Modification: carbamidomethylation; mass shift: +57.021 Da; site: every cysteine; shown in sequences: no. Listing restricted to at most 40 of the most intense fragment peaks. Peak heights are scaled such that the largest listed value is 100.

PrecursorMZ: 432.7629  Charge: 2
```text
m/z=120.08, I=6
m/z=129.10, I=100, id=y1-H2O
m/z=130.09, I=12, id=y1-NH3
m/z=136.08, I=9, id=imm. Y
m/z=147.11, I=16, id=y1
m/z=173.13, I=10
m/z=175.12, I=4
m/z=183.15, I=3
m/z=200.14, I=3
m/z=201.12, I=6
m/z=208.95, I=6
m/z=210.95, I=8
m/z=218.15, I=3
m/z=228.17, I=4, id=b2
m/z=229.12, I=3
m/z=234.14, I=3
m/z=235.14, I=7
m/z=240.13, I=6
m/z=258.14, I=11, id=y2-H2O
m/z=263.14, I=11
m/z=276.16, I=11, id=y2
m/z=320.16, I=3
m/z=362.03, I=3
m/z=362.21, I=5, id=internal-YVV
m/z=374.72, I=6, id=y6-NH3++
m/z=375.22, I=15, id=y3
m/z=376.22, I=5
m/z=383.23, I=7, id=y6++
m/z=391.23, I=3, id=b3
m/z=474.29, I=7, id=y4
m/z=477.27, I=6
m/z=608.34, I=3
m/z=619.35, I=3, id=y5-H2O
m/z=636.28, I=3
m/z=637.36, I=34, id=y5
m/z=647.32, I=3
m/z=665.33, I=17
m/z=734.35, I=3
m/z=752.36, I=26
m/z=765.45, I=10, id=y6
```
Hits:
1. VKYVVEK, confident, 99%
PTMs: none; Elemental formula: C41H69N9O11; Explained intensity: 63%; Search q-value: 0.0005; From protein: Asp23/Gls24 family envelope stress response protein (CD630_25620, Q182Q1); Position in protein: 91-97; Measured neutral mass: 863.511 Da; Order taken from the database: none
Probable co-eluting peptide: LSGMTGTAK [z=2] - b2 = 201.12, y2 = 218.15, y4 = 376.22, y5 = 477.27, y7 = 665.33, y8 = 752.36

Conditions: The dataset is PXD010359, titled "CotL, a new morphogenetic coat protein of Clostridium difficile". The sample analysed here came from Clostridioides difficile 630. Sample conditions: strain: 630; material: spores; extract: total spore proteins, urea 8 M. Enzymatic digestion was performed using trypsin. Mass spectrometer: Q Exactive HF. Fragmentation method: HCD.